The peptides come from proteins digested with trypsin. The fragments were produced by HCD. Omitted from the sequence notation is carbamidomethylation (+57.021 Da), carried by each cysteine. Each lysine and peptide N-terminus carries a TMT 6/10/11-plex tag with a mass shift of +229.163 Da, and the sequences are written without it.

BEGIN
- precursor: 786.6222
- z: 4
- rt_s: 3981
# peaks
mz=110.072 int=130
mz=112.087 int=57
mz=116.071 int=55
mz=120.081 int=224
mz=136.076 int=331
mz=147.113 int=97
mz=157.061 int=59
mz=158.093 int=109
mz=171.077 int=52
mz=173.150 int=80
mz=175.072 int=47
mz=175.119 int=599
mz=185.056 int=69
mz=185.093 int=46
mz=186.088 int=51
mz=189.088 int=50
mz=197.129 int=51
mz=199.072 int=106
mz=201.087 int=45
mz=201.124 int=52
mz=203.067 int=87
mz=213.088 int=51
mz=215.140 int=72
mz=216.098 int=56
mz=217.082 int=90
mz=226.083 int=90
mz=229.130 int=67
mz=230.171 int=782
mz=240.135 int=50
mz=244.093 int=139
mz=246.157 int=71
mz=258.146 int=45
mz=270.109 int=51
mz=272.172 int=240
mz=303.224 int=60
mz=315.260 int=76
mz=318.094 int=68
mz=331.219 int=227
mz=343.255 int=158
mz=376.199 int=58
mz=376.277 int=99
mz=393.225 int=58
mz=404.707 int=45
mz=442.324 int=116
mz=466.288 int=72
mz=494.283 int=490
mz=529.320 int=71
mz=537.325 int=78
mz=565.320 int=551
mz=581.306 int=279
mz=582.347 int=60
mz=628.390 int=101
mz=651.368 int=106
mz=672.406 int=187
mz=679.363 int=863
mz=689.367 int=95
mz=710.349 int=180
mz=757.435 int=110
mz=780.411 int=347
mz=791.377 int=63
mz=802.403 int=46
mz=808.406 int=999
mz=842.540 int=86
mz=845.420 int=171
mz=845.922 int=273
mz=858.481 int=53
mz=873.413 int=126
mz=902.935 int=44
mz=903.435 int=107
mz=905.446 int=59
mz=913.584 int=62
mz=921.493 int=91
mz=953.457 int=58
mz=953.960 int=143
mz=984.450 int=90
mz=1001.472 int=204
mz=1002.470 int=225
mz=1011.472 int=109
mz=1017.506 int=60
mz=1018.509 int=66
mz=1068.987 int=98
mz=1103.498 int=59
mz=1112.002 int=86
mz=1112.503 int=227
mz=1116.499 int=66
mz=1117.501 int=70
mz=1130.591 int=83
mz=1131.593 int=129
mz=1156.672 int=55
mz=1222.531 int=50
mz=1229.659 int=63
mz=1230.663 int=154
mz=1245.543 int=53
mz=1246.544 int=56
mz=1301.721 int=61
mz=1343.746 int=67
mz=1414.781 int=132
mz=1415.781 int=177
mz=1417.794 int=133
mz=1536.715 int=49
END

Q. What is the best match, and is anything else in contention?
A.
- TYANELSDDTDSKEDQYESTFAR | 0.98

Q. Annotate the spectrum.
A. 175.119 = y1+, 246.157 = y2+, 393.225 = y3+, 581.306 = y5+, 710.349 = y6+, 873.413 = y7+, 1001.472 = y8+, 1116.499 = y9+, 1245.543 = y10+, 845.420 = y12++, 902.935 = y13++, 953.457 = y14++, 1112.002 = y17++, 331.219 = b1+, 494.283 = b2+, 565.320 = b3+, 679.363 = b4+, 808.406 = b5+, 921.493 = b6+, 158.093 = y1-NH3+, 229.130 = y2-NH3+, 376.199 = y3-NH3+, 984.450 = y8-NH3+, 1103.498 = y17-NH3++, 791.377 = b5-NH3+, 303.224 = a1+, 466.288 = a2+, 537.325 = a3+, 651.368 = a4+, 780.411 = a5+, 171.077 = internal ST-H2O, 175.072 = internal SD-CO, 185.056 = internal SD-H2O, 186.088 = internal AN, 189.088 = internal ST, 199.072 = internal DT-H2O, 201.124 = internal LS, 203.067 = internal SD, 216.098 = internal NE-CO, 217.082 = internal DT, 226.083 = internal NE-H2O, 244.093 = internal NE, 318.094 = internal SDD, 689.367 = internal DSKE, 112.087 = immonium R-NH3, 120.081 = immonium F, 136.076 = immonium Y, 230.171 = tag ion, 845.922 = y12++ 13C, 1002.470 = y8+ 13C, 1117.501 = y9+ 13C, 1246.544 = y10+ 13C

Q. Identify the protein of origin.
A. Otefin (Ote, P20240), residues 315 to 337.

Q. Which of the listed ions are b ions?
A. b1, b2, b3, b4, b5 and b6.

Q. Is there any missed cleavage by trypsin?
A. After K13; 1 in total.